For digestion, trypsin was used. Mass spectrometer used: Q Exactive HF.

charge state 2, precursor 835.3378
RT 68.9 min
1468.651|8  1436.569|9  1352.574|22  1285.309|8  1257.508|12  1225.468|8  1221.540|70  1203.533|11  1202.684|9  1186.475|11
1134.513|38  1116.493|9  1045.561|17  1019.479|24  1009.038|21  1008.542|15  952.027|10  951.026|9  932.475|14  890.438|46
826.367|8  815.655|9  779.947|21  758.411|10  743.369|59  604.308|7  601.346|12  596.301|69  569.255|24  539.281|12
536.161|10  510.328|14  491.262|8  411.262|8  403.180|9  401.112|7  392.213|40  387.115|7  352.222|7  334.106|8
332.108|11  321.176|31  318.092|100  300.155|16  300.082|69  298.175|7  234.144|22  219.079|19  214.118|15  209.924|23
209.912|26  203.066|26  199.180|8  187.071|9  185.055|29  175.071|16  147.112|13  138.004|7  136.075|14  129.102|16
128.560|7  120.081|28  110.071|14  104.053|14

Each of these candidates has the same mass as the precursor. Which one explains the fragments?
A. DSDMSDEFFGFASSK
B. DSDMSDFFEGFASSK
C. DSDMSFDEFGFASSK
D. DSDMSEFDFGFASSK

Candidate A, DSDMSDEFFGFASSK. Matches (b and y ions) = 15 for A, 13 for B, 13 for C and 13 for D.

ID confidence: confident
Labelled peaks:
M immonium: 104.053
F immonium: 120.081
y1-H2O: 129.102
y1: 147.112
a2: 175.071
b2-H2O: 185.055
b2: 203.066
int MS: 219.079
y2: 234.144
b3-H2O: 300.082
b3: 318.092
y3: 321.176
int SDE: 332.108
int SDM: 334.106
y4: 392.213
b5: 536.161
y5: 539.281
y6: 596.301
y7: 743.369
y8: 890.438
y9: 1019.479
y10-H2O: 1116.493
y10: 1134.513
y11-H2O: 1203.533
y11: 1221.540
y12: 1352.574